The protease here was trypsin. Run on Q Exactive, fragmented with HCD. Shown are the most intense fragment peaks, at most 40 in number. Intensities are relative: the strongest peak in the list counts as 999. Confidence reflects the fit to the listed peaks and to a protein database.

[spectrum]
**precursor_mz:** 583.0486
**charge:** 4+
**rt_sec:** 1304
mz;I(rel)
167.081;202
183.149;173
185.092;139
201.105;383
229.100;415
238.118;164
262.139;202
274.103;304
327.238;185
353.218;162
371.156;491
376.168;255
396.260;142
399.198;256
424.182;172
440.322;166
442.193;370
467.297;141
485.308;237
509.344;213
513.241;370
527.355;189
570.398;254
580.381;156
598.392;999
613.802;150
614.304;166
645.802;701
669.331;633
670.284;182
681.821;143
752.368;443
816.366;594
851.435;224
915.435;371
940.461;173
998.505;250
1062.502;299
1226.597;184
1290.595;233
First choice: KVVISAPSADAPMFVM[Oxidation]GVNHDK (very strong)
Modified residues: oxidation on M16 | Elemental formula: C102H165N27O31S2 | Monoisotopic mass: 2328.1606 Da | Bonds covered: 12 of 21 | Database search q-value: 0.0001 | Protein: Glyceraldehyde-3-phosphate dehydrogenase (Cthe_0137, A3DBP9)
Fragment matches: 167.081 -> int PS-H2O, 185.092 -> int PS, 201.105 -> int PM-CO, 229.100 -> int PM, 262.139 -> y2, 274.103 -> int SAD, 327.238 -> b3, 371.156 -> int PSAD, 376.168 -> int PMF, 399.198 -> y3, 440.322 -> b4, 442.193 -> int PSADA, 509.344 -> b5-H2O, 513.241 -> y4, 527.355 -> b5, 570.398 -> a6, 580.381 -> b6-H2O, 598.392 -> b6, 613.802 -> y11-CH4SO++, 614.304 -> y11-CH4SO++ iso1, 645.802 -> y11++, 669.331 -> y6, 752.368 -> y7-CH4SO, 816.366 -> y7, 851.435 -> y8-CH4SO, 915.435 -> y8, 998.505 -> y9-CH4SO, 1062.502 -> y9, 1226.597 -> y11-CH4SO, 1290.595 -> y11